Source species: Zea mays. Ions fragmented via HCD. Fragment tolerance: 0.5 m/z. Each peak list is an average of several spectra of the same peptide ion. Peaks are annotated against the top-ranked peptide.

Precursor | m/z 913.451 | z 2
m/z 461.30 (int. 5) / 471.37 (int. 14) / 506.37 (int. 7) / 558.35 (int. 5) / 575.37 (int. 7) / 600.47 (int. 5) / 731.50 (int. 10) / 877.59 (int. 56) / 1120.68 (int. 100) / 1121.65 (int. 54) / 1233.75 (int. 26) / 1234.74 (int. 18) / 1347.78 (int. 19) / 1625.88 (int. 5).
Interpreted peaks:
m/z 877.59: y7
m/z 1120.68: y9
m/z 1233.75: y10
m/z 1347.78: y11
m/z 1625.88: y13
m/z 461.30: b4-H2O
m/z 575.37: b5-H2O
m/z 1121.65: y9 M+1
m/z 1234.74: y10 M+1
Peptide candidates:
* SIDYNLGWFMEPVVR (90%)
Matched intensity: 88% | Order not fixed by the main ion series: S1-I2, D3-Y4, G7-W8, F9-R15